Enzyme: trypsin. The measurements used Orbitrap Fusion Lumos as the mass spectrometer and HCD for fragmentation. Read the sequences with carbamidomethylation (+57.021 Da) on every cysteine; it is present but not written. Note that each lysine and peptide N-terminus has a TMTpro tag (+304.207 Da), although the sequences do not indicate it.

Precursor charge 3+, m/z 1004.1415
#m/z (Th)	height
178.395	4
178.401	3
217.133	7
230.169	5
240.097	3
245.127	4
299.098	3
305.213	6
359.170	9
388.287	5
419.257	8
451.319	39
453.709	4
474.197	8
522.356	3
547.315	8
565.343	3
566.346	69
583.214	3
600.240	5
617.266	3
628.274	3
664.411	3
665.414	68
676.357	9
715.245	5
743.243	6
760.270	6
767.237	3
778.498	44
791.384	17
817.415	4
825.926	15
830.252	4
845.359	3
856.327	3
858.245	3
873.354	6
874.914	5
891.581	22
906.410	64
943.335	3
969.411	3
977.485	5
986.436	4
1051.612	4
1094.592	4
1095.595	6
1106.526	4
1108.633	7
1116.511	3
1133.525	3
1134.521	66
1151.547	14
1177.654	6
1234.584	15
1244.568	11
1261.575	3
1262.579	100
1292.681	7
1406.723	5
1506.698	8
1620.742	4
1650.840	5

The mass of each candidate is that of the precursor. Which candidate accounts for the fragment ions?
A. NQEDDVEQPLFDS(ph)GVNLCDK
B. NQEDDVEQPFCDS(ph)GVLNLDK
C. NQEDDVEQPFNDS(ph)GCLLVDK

Select C (NQEDDVEQPFNDS(ph)GCLLVDK). Count of matched b and y ions: 10 for A, 11 for B and 17 for C.

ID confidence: 99%
Identified fragments:
217.133	int. PF-CO
245.127	int. PF
305.213	whole tag
359.170	int. PFN
419.257	b(1)
451.319	y(1)
474.197	int. PFND
547.315	b(2)
566.346	y(2)
665.414	y(3)
676.357	b(3)
778.498	y(4)
791.384	b(4)
825.926	y(12)-H3PO4(2+)
874.914	y(12)(2+)
891.581	y(5)
906.410	b(5)
1051.612	y(6)
1106.526	a(7)
1108.633	y(7)
1116.511	b(7)-H2O
1134.521	b(7)
1177.654	y(8)-H3PO4
1234.584	a(8)
1244.568	b(8)-H2O
1262.579	b(8)
1292.681	y(9)-H3PO4
1406.723	y(10)-H3PO4
1506.698	b(10)
1620.742	b(11)
1650.840	y(12)-H3PO4